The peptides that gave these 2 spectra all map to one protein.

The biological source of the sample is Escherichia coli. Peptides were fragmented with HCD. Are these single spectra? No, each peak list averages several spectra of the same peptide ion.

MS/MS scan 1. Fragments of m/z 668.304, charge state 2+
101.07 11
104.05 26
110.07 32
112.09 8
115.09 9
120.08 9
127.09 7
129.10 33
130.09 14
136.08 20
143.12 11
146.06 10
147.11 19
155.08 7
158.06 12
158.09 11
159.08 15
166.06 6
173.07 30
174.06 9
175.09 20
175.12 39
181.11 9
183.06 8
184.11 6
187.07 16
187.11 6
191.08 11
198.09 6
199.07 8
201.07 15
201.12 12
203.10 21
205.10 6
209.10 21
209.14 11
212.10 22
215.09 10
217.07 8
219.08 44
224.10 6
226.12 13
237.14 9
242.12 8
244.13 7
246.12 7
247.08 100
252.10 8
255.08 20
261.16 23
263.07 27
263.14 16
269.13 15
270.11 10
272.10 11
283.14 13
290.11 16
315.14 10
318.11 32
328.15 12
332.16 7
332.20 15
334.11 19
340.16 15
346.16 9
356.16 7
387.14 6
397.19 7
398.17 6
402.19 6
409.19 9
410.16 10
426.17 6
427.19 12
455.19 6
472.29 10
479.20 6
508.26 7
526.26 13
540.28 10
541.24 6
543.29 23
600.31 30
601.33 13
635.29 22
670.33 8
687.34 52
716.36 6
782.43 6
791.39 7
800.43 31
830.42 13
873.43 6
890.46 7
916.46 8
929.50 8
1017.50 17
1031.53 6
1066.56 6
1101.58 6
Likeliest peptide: MDAW[Dioxidation]LSGPNANK
Chance of being right: 0.99
Explained peaks:
y1 +K: 147.11
y2 +N: 261.16
y3 +A: 332.20
y5 +PN: 543.29
y6 +G: 600.31
y7 +S: 687.34
y8 +L: 800.43
b2 +MD: 247.08
b3 +A: 318.11
y1-H2O: 129.10
y1-NH3: 130.09
y2-NH3: 244.13
y5-NH3: 526.26
a2: 219.08
a3: 290.11
internal SGP-H2O: 224.10
internal SGP: 242.12
internal GPN: 269.13
internal PNA: 283.14
internal GPNA: 340.16
internal SGPN: 356.16
internal PNAN: 397.19
imm. M: 104.05

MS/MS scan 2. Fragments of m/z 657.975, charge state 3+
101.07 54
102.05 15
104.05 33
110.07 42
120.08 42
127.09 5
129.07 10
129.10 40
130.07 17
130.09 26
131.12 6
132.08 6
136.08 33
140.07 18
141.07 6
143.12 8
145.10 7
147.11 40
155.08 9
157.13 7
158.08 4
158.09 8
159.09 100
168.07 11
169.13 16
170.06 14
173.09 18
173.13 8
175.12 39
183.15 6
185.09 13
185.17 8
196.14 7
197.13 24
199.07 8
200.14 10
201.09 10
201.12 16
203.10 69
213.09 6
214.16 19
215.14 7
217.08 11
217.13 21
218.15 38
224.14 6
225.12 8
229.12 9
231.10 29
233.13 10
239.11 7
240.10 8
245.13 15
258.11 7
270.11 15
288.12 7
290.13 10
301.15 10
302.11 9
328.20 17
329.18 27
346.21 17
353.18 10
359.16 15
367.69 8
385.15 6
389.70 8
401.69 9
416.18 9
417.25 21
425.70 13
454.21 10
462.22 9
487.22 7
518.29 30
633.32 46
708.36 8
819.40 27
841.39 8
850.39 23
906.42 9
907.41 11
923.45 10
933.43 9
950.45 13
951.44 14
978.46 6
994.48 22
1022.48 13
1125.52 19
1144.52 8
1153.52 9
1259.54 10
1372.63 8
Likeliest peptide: TEQLQLDTAMWDTAQAK plus a sodium ion in place of a proton (+21.982 Da), site not determined
Chance of being right: 0.99
Explained peaks:
y1 +K: 147.11
y2 +A: 218.15
y3 +Q: 346.21
y4 +A: 417.25
y5 +T: 518.29
y6 +D: 633.32
y7 +W: 819.40
y8 +M: 950.45
y11 +D[Cation:Na]TA: 1259.54
y12 +L: 1372.63
b2 +TE: 231.10
b3 +Q: 359.16
b7: 850.39
b8 +T: 951.44
b9 +A: 1022.48
b10 +M: 1153.52
y1-H2O: 129.10
y1-NH3: 130.09
y2-H2O: 200.14
y2-NH3: 201.12
y3-H2O: 328.20
y3-NH3: 329.18
y7-NH3(2+): 401.69
b2-H2O: 213.09
b8-H2O: 933.43
a2: 203.10
a8: 923.45
a9: 994.48
a10: 1125.52
internal TA-CO: 145.10
internal TA-H2O: 155.08
internal TA: 173.09
internal DT-H2O: 199.07
internal DT: 217.08
internal EQ-H2O: 240.10
internal EQ: 258.11
internal DTA-H2O: 270.11
internal DTA: 288.12
internal TAQ: 301.15
internal WD: 302.11
internal DTAQ: 416.18
imm. Q: 101.07
imm. E: 102.05
imm. M: 104.05
imm. W: 159.09

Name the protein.
D-galactose/methyl-galactoside binding periplasmic protein MglB (mglB, P0AEE5).

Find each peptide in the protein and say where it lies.
TEQLQLDTAMWDTAQAK (196-212), MDAWLSGPNANK (215-226).

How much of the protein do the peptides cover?
The coverage comes to 29 of 332 residues, or 9%.